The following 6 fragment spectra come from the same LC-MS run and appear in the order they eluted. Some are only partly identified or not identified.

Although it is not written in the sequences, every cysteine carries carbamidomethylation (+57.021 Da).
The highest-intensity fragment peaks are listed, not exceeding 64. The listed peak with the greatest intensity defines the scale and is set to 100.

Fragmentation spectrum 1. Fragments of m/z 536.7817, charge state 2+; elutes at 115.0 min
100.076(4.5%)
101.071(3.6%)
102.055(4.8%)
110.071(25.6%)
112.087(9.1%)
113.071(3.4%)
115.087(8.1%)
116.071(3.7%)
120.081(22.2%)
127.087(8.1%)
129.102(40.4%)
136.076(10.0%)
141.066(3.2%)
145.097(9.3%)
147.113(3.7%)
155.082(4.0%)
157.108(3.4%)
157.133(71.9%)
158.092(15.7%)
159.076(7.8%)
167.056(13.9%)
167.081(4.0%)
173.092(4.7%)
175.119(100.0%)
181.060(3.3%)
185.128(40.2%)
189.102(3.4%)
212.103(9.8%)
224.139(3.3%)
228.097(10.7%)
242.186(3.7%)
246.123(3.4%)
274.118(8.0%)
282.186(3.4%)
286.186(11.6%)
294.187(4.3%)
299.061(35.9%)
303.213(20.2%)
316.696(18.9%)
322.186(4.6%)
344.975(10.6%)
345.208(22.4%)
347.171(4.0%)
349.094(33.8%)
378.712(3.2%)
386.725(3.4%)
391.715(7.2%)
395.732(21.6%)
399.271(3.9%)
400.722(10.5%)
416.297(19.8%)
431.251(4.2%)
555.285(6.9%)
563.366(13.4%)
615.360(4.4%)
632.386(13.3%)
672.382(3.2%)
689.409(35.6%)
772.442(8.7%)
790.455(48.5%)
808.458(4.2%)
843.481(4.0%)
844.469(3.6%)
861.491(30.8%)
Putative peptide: IATGS(ph)FLKR
Assignment confidence: 0.99
Error: +1.0 ppm
Explained intensity: 63%
Backbone bonds with an ion: 5 of 8
From protein: Bifunctional phosphoribosylaminoimidazole carboxylase/phosphoribosylaminoimidazole succinocarboxamide synthetase (PAICS, P22234)
Species: Homo sapiens
Assignments:
100.076(4.5%) none
101.071(3.6%) none
102.055(4.8%) none
110.071(25.6%) none
112.087(9.1%) immonium R-NH3
113.071(3.4%) none
115.087(8.1%) none
116.071(3.7%) none
120.081(22.2%) immonium F
127.087(8.1%) none
129.102(40.4%) none
136.076(10.0%) none
141.066(3.2%) int(TG-H2O)
145.097(9.3%) int(AT-CO)
147.113(3.7%) none
155.082(4.0%) int(AT-H2O)
157.108(3.4%) y1-H2O
157.133(71.9%) a2
158.092(15.7%) y1-NH3
159.076(7.8%) int(TG)
167.056(13.9%) none
167.081(4.0%) none
173.092(4.7%) int(AT)
175.119(100.0%) y1
181.060(3.3%) none
185.128(40.2%) b2
189.102(3.4%) none
212.103(9.8%) none
224.139(3.3%) none
228.097(10.7%) none
242.186(3.7%) int(LK)
246.123(3.4%) none
274.118(8.0%) none
282.186(3.4%) y4++
286.186(11.6%) y2-NH3
294.187(4.3%) none
299.061(35.9%) none
303.213(20.2%) y2
316.696(18.9%) y5-H3PO4++
322.186(4.6%) none
344.975(10.6%) none
345.208(22.4%) y6-H3PO4++
347.171(4.0%) none
349.094(33.8%) none
378.712(3.2%) none
386.725(3.4%) none
391.715(7.2%) none
395.732(21.6%) y7-H3PO4++
399.271(3.9%) y3-NH3
400.722(10.5%) none
416.297(19.8%) y3
431.251(4.2%) y8-H3PO4++
555.285(6.9%) none
563.366(13.4%) y4
615.360(4.4%) none
632.386(13.3%) y5-H3PO4
672.382(3.2%) none
689.409(35.6%) y6-H3PO4
772.442(8.7%) none
790.455(48.5%) y7-H3PO4
808.458(4.2%) none
843.481(4.0%) none
844.469(3.6%) none
861.491(30.8%) y8-H3PO4

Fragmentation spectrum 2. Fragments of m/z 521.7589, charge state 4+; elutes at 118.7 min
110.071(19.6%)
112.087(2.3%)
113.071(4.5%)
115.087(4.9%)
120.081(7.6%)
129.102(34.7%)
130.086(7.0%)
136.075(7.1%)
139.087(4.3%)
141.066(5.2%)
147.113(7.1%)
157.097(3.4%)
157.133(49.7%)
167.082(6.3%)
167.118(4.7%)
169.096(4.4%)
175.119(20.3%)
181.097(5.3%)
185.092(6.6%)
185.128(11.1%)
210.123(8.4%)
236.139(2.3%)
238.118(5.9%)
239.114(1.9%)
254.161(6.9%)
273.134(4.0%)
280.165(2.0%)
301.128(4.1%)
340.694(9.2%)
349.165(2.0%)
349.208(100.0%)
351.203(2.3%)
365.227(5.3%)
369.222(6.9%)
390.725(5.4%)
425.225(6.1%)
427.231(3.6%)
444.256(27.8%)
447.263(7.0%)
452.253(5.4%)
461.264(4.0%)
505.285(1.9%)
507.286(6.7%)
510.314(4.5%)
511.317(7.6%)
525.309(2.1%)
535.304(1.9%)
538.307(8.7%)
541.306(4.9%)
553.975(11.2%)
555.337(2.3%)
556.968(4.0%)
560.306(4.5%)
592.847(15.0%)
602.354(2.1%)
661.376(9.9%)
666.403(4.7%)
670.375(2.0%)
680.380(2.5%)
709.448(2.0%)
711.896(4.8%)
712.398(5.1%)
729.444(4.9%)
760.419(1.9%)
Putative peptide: ALTT(ph)PTHYKLT(ph)PRPATR
Assignment confidence: 0.75
Not ruled out: ALT(ph)TPTHYKLT(ph)PRPATR (0.15)
Positional isomers that this scan does not fully resolve.
From protein: Nuclear pore complex protein Nup98-Nup96 (NUP98, P52948)
Species: Homo sapiens
Assignments for the leading candidate:
110.071(19.6%) immonium H
112.087(2.3%) immonium R-NH3
113.071(4.5%) none
115.087(4.9%) none
120.081(7.6%) none
129.102(34.7%) none
130.086(7.0%) none
136.075(7.1%) immonium Y
139.087(4.3%) none
141.066(5.2%) none
147.113(7.1%) none
157.097(3.4%) none
157.133(49.7%) a2
167.082(6.3%) none
167.118(4.7%) b2-H2O
169.096(4.4%) int(PA)
175.119(20.3%) y1
181.097(5.3%) none
185.092(6.6%) none
185.128(11.1%) b2
210.123(8.4%) none
236.139(2.3%) none
238.118(5.9%) none
239.114(1.9%) int(TH)
254.161(6.9%) int(PR)
273.134(4.0%) int(HY-CO)
280.165(2.0%) none
301.128(4.1%) int(HY)
340.694(9.2%) y6-NH3++
349.165(2.0%) none
349.208(100.0%) y6++
351.203(2.3%) none
365.227(5.3%) none
369.222(6.9%) none
390.725(5.4%) y7-H3PO4++
425.225(6.1%) none
427.231(3.6%) y4-NH3
444.256(27.8%) y4
447.263(7.0%) none
452.253(5.4%) none
461.264(4.0%) none
505.285(1.9%) none
507.286(6.7%) none
510.314(4.5%) none
511.317(7.6%) y9-H3PO4++
525.309(2.1%) none
535.304(1.9%) none
538.307(8.7%) none
541.306(4.9%) none
553.975(11.2%) none
555.337(2.3%) none
556.968(4.0%) none
560.306(4.5%) y9++
592.847(15.0%) y10-H3PO4++
602.354(2.1%) none
661.376(9.9%) y11-H3PO4++
666.403(4.7%) none
670.375(2.0%) none
680.380(2.5%) y6-NH3
709.448(2.0%) none
711.896(4.8%) y12-H3PO4++
712.398(5.1%) y12-H3PO4++ isotope
729.444(4.9%) none
760.419(1.9%) none

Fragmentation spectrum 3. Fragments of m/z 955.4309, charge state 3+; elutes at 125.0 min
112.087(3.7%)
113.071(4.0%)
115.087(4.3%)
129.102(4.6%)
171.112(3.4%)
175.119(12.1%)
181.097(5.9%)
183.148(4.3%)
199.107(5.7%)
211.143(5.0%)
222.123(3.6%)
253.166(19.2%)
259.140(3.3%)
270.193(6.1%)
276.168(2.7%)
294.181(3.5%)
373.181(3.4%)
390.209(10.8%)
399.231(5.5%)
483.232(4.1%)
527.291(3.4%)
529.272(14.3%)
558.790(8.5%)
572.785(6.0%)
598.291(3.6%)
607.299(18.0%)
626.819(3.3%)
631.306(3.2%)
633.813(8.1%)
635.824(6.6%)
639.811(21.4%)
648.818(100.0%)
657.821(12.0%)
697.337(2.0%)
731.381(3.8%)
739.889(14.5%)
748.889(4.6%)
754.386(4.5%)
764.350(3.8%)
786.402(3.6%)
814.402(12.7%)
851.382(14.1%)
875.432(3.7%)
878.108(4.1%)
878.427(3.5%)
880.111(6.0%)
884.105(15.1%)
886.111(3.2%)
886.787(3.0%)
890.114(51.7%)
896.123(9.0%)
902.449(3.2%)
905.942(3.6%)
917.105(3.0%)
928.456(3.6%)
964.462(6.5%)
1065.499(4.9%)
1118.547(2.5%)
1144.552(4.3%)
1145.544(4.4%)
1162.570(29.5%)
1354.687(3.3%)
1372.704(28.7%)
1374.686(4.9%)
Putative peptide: LREQGTESRSS(ph)T(ph)PLPTISSSAENTR
Assignment confidence: 0.45
Not ruled out: LREQGTESRS(ph)ST(ph)PLPTISSSAENTR (0.35); LREQGTES(ph)RSST(ph)PLPTISSSAENTR (0.05)
Positional isomers that this scan does not fully resolve.
From protein: Lamina-associated polypeptide 2, isoform alpha (TMPO, P42166)
Species: Homo sapiens
Assignments for the leading candidate:
112.087(3.7%) immonium R-NH3
113.071(4.0%) none
115.087(4.3%) none
129.102(4.6%) none
171.112(3.4%) none
175.119(12.1%) y1
181.097(5.9%) none
183.148(4.3%) none
199.107(5.7%) none
211.143(5.0%) none
222.123(3.6%) none
253.166(19.2%) b2-NH3
259.140(3.3%) y2-NH3
270.193(6.1%) b2
276.168(2.7%) y2
294.181(3.5%) none
373.181(3.4%) y3-NH3
390.209(10.8%) y3
399.231(5.5%) b3
483.232(4.1%) none
527.291(3.4%) b4
529.272(14.3%) b9++
558.790(8.5%) none
572.785(6.0%) b10++
598.291(3.6%) none
607.299(18.0%) b11-H3PO4++
626.819(3.3%) none
631.306(3.2%) none
633.813(8.1%) none
635.824(6.6%) none
639.811(21.4%) none
648.818(100.0%) none
657.821(12.0%) none
697.337(2.0%) none
731.381(3.8%) none
739.889(14.5%) none
748.889(4.6%) none
754.386(4.5%) none
764.350(3.8%) y7
786.402(3.6%) a7
814.402(12.7%) b7
851.382(14.1%) y8
875.432(3.7%) none
878.108(4.1%) none
878.427(3.5%) none
880.111(6.0%) none
884.105(15.1%) none
886.111(3.2%) none
886.787(3.0%) none
890.114(51.7%) none
896.123(9.0%) none
902.449(3.2%) none
905.942(3.6%) none
917.105(3.0%) none
928.456(3.6%) none
964.462(6.5%) y9
1065.499(4.9%) y10
1118.547(2.5%) none
1144.552(4.3%) b10
1145.544(4.4%) y11-NH3
1162.570(29.5%) y11
1354.687(3.3%) y13-H2O
1372.704(28.7%) y13
1374.686(4.9%) none

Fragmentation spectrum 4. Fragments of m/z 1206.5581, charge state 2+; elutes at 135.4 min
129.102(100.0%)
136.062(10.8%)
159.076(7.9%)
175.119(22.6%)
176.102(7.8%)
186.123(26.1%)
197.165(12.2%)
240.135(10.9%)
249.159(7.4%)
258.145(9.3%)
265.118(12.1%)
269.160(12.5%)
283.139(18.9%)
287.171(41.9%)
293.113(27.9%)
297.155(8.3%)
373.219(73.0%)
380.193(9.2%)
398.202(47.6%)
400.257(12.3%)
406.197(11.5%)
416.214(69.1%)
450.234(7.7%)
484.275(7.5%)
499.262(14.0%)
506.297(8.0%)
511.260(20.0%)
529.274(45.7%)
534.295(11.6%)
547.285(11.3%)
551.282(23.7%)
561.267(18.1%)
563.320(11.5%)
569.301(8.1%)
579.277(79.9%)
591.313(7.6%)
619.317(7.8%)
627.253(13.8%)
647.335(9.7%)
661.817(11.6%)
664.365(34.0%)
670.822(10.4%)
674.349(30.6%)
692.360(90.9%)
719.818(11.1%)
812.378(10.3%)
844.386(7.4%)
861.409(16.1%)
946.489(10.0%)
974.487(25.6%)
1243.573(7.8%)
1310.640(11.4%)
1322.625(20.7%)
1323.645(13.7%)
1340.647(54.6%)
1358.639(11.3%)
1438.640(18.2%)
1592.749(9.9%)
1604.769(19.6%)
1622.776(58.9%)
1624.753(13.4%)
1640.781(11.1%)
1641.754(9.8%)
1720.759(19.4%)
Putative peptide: TGKEYIPGQPPLSQSSDSS(ph)PTR
Assignment confidence: 0.80
Not ruled out: TGKEYIPGQPPLSQSSDS(ph)SPTR (0.05)
Positional isomers that this scan does not fully resolve.
From protein: Bifunctional glutamate/proline--tRNA ligase (EPRS1, P07814)
Species: Homo sapiens
Assignments for the leading candidate:
129.102(100.0%) none
136.062(10.8%) none
159.076(7.9%) b2
175.119(22.6%) y1
176.102(7.8%) none
186.123(26.1%) int(GK)
197.165(12.2%) none
240.135(10.9%) int(KE-H2O)
249.159(7.4%) none
258.145(9.3%) int(KE)
265.118(12.1%) int(EY-CO)
269.160(12.5%) b3-H2O
283.139(18.9%) int(PGQ)
287.171(41.9%) b3
293.113(27.9%) int(EY)
297.155(8.3%) none
373.219(73.0%) y3
380.193(9.2%) int(PGQP)
398.202(47.6%) b4-H2O
400.257(12.3%) none
406.197(11.5%) int(EYI)
416.214(69.1%) b4
450.234(7.7%) none
484.275(7.5%) none
499.262(14.0%) none
506.297(8.0%) none
511.260(20.0%) none
529.274(45.7%) y5-H3PO4
534.295(11.6%) int(KEYI)
547.285(11.3%) none
551.282(23.7%) a5
561.267(18.1%) b5-H2O
563.320(11.5%) none
569.301(8.1%) none
579.277(79.9%) b5
591.313(7.6%) none
619.317(7.8%) none
627.253(13.8%) y5
647.335(9.7%) none
661.817(11.6%) none
664.365(34.0%) a6
670.822(10.4%) y13-H3PO4++
674.349(30.6%) b6-H2O
692.360(90.9%) b6
719.818(11.1%) y13++
812.378(10.3%) none
844.386(7.4%) none
861.409(16.1%) none
946.489(10.0%) none
974.487(25.6%) b9
1243.573(7.8%) none
1310.640(11.4%) none
1322.625(20.7%) none
1323.645(13.7%) none
1340.647(54.6%) y13-H3PO4
1358.639(11.3%) none
1438.640(18.2%) none
1592.749(9.9%) none
1604.769(19.6%) none
1622.776(58.9%) y16-H3PO4
1624.753(13.4%) none
1640.781(11.1%) none
1641.754(9.8%) none
1720.759(19.4%) y16

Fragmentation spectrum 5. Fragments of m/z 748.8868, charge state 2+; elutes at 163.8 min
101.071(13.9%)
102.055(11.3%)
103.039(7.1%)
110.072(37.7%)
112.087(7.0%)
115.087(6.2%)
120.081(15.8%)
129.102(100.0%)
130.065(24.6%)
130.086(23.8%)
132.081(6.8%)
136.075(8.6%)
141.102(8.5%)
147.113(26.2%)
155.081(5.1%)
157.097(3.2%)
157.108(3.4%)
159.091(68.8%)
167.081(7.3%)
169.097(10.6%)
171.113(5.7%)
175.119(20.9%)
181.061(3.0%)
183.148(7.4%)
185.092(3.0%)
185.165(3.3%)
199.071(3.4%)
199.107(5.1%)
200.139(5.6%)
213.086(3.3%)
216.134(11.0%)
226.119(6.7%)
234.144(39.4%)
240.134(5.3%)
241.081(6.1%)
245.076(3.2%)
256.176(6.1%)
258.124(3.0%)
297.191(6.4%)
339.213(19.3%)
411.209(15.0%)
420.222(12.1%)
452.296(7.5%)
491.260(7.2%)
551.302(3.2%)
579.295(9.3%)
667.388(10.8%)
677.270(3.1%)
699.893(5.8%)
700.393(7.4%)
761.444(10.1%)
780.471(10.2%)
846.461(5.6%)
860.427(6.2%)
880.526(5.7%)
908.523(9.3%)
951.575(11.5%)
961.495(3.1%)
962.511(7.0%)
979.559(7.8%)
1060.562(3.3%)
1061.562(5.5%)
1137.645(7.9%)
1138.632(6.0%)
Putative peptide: RVT(ph)LNTLQAWSK
Assignment confidence: 0.95
Error: +2.8 ppm
Explained intensity: 53%
Backbone bonds with an ion: 5 of 11
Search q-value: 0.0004
From protein: Chromatin assembly factor 1 subunit B (CHAF1B, Q13112)
Species: Homo sapiens
Assignments:
101.071(13.9%) immonium Q
102.055(11.3%) none
103.039(7.1%) none
110.072(37.7%) none
112.087(7.0%) immonium R-NH3
115.087(6.2%) none
120.081(15.8%) none
129.102(100.0%) y1-H2O
130.065(24.6%) none
130.086(23.8%) y1-NH3
132.081(6.8%) none
136.075(8.6%) none
141.102(8.5%) none
147.113(26.2%) y1
155.081(5.1%) none
157.097(3.2%) none
157.108(3.4%) none
159.091(68.8%) immonium W
167.081(7.3%) none
169.097(10.6%) none
171.113(5.7%) none
175.119(20.9%) none
181.061(3.0%) none
183.148(7.4%) none
185.092(3.0%) none
185.165(3.3%) none
199.071(3.4%) none
199.107(5.1%) none
200.139(5.6%) none
213.086(3.3%) none
216.134(11.0%) y2-H2O
226.119(6.7%) none
234.144(39.4%) y2
240.134(5.3%) none
241.081(6.1%) none
245.076(3.2%) none
256.176(6.1%) b2
258.124(3.0%) none
297.191(6.4%) none
339.213(19.3%) b3-H3PO4
411.209(15.0%) none
420.222(12.1%) y3
452.296(7.5%) b4-H3PO4
491.260(7.2%) y4
551.302(3.2%) none
579.295(9.3%) none
667.388(10.8%) b6-H3PO4
677.270(3.1%) none
699.893(5.8%) p-H3PO4++
700.393(7.4%) p-H3PO4++ isotope
761.444(10.1%) none
780.471(10.2%) b7-H3PO4
846.461(5.6%) none
860.427(6.2%) none
880.526(5.7%) none
908.523(9.3%) b8-H3PO4
951.575(11.5%) none
961.495(3.1%) none
962.511(7.0%) none
979.559(7.8%) b9-H3PO4
1060.562(3.3%) none
1061.562(5.5%) none
1137.645(7.9%) none
1138.632(6.0%) none

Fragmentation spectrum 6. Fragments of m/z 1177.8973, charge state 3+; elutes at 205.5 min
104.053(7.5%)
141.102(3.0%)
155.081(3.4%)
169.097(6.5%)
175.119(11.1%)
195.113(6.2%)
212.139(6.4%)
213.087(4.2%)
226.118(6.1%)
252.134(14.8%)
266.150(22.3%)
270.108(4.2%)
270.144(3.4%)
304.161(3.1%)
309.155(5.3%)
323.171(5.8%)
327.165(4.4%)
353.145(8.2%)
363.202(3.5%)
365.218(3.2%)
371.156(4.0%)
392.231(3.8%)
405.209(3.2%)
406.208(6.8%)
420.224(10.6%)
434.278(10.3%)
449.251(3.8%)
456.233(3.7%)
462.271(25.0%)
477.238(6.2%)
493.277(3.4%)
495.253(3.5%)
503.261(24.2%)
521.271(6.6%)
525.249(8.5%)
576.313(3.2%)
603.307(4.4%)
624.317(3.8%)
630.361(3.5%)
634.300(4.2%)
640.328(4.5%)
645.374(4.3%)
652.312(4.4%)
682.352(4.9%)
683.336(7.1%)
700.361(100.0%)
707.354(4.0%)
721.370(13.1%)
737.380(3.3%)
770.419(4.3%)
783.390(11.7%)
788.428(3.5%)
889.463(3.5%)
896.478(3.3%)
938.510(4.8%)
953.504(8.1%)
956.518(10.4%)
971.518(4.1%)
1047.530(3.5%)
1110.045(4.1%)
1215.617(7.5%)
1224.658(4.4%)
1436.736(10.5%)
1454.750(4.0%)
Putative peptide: GAMPPAPVPAGTPAPPGPATMMPDGTLGLT(ph)PPTTER
Assignment confidence: 0.65
Not ruled out: GAMPPAPVPAGTPAPPGPATMMPDGT(ph)LGLTPPTTER (0.20)
Positional isomers that this scan does not fully resolve.
From protein: Non-POU domain-containing octamer-binding protein (NONO, Q15233)
Species: Homo sapiens
Assignments for the leading candidate:
104.053(7.5%) immonium M
141.102(3.0%) int(PA-CO)
155.081(3.4%) int(PG)
169.097(6.5%) int(PA)
175.119(11.1%) y1
195.113(6.2%) int(PP)
212.139(6.4%) none
213.087(4.2%) int(PD)
226.118(6.1%) int(PAG)
252.134(14.8%) int(PPG)
266.150(22.3%) int(PPA)
270.108(4.2%) int(PDG)
270.144(3.4%) int(TPA)
304.161(3.1%) y2
309.155(5.3%) none
323.171(5.8%) int(APPG)
327.165(4.4%) int(PAGT)
353.145(8.2%) none
363.202(3.5%) int(PPAP)
365.218(3.2%) int(PAPV)
371.156(4.0%) int(PDGT)
392.231(3.8%) none
405.209(3.2%) y3
406.208(6.8%) none
420.224(10.6%) int(PAPPG)
434.278(10.3%) none
449.251(3.8%) none
456.233(3.7%) none
462.271(25.0%) int(PPAPV)
477.238(6.2%) none
493.277(3.4%) none
495.253(3.5%) int(PAGTPA)
503.261(24.2%) none
521.271(6.6%) int(PPGPAT)
525.249(8.5%) b6
576.313(3.2%) none
603.307(4.4%) y5
624.317(3.8%) none
630.361(3.5%) none
634.300(4.2%) none
640.328(4.5%) none
645.374(4.3%) none
652.312(4.4%) none
682.352(4.9%) y6-H2O
683.336(7.1%) y6-NH3
700.361(100.0%) y6
707.354(4.0%) none
721.370(13.1%) b8
737.380(3.3%) none
770.419(4.3%) none
783.390(11.7%) none
788.428(3.5%) none
889.463(3.5%) b10
896.478(3.3%) y8-H3PO4
938.510(4.8%) none
953.504(8.1%) y9-H3PO4
956.518(10.4%) none
971.518(4.1%) none
1047.530(3.5%) b12
1110.045(4.1%) y22-H3PO4++
1215.617(7.5%) b14
1224.658(4.4%) y12-H3PO4
1436.736(10.5%) y14-H3PO4
1454.750(4.0%) none

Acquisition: The material is from Homo sapiens. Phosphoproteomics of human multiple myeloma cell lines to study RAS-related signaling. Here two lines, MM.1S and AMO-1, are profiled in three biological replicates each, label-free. Sample details: health: multiple myeloma; strain: MM.1S; extract: phosphopeptide enrichment (Fe3+-IMAC). The digesting enzyme was trypsin. Instrument: Q Exactive Plus (fragmentation by HCD).